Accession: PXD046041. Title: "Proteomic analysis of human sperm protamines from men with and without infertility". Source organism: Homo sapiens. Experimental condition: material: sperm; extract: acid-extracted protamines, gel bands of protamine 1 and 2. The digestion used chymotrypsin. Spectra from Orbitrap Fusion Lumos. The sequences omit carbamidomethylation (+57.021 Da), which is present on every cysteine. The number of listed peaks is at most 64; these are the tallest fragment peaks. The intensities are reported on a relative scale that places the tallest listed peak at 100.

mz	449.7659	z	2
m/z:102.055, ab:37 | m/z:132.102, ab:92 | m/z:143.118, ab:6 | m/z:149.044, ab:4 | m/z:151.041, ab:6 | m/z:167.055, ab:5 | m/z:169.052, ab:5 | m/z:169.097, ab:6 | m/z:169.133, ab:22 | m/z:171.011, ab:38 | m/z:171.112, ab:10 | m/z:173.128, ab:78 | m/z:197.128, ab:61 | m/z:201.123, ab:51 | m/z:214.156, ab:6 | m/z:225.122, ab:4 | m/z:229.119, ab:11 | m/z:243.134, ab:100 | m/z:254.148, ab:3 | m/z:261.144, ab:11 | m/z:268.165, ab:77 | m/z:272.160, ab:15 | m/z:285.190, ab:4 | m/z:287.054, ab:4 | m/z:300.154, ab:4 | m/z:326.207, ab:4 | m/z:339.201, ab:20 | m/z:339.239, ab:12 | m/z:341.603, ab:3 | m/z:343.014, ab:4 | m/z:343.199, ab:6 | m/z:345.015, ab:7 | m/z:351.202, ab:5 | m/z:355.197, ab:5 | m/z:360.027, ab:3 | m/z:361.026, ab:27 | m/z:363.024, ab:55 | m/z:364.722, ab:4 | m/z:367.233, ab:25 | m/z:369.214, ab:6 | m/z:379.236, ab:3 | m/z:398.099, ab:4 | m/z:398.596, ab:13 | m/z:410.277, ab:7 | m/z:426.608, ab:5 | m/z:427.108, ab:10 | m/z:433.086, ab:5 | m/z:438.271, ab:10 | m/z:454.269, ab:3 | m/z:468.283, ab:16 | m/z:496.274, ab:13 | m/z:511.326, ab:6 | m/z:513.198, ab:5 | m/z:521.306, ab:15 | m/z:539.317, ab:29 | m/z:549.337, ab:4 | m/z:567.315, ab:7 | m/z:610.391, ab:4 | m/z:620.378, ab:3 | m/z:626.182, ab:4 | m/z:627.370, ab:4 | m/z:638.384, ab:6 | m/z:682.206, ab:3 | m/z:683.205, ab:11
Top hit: SLAPVAVEL - firm, 99%
Precursor mass error: +0.1 ppm; Intensity explained: 71%; Backbone bonds with an ion: 7 of 8; Protein's organism: Homo sapiens; Residues whose order the peaks leave open: S1-L2
Fragment ions:
m/z:102.055, ab:37, assignment:Imm-E | m/z:132.102, ab:92, assignment:y1 | m/z:143.118, ab:6, assignment:int VA-CO | m/z:149.044, ab:4, assignment:none | m/z:151.041, ab:6, assignment:none | m/z:167.055, ab:5, assignment:none | m/z:169.052, ab:5, assignment:none | m/z:169.097, ab:6, assignment:int AP | m/z:169.133, ab:22, assignment:int PV-CO | m/z:171.011, ab:38, assignment:none | m/z:171.112, ab:10, assignment:int VA | m/z:173.128, ab:78, assignment:a2 | m/z:197.128, ab:61, assignment:int PV | m/z:201.123, ab:51, assignment:b2 | m/z:214.156, ab:6, assignment:none | m/z:225.122, ab:4, assignment:none | m/z:229.119, ab:11, assignment:int VE | m/z:243.134, ab:100, assignment:y2-H2O | m/z:254.148, ab:3, assignment:b3-H2O | m/z:261.144, ab:11, assignment:y2 | m/z:268.165, ab:77, assignment:int APV | m/z:272.160, ab:15, assignment:b3 | m/z:285.190, ab:4, assignment:none | m/z:287.054, ab:4, assignment:none | m/z:300.154, ab:4, assignment:int AVE | m/z:326.207, ab:4, assignment:none | m/z:339.201, ab:20, assignment:int APVA | m/z:339.239, ab:12, assignment:none | m/z:341.603, ab:3, assignment:none | m/z:343.014, ab:4, assignment:none | m/z:343.199, ab:6, assignment:none | m/z:345.015, ab:7, assignment:none | m/z:351.202, ab:5, assignment:b4-H2O | m/z:355.197, ab:5, assignment:none | m/z:360.027, ab:3, assignment:none | m/z:361.026, ab:27, assignment:none | m/z:363.024, ab:55, assignment:none | m/z:364.722, ab:4, assignment:none | m/z:367.233, ab:25, assignment:int PVAV | m/z:369.214, ab:6, assignment:b4 | m/z:379.236, ab:3, assignment:none | m/z:398.099, ab:4, assignment:none | m/z:398.596, ab:13, assignment:none | m/z:410.277, ab:7, assignment:none | m/z:426.608, ab:5, assignment:none | m/z:427.108, ab:10, assignment:none | m/z:433.086, ab:5, assignment:none | m/z:438.271, ab:10, assignment:none | m/z:454.269, ab:3, assignment:none | m/z:468.283, ab:16, assignment:b5 | m/z:496.274, ab:13, assignment:int PVAVE | m/z:511.326, ab:6, assignment:a6 | m/z:513.198, ab:5, assignment:none | m/z:521.306, ab:15, assignment:b6-H2O | m/z:539.317, ab:29, assignment:b6 | m/z:549.337, ab:4, assignment:none | m/z:567.315, ab:7, assignment:none | m/z:610.391, ab:4, assignment:a7 | m/z:620.378, ab:3, assignment:b7-H2O | m/z:626.182, ab:4, assignment:none | m/z:627.370, ab:4, assignment:y6 | m/z:638.384, ab:6, assignment:b7 | m/z:682.206, ab:3, assignment:none | m/z:683.205, ab:11, assignment:none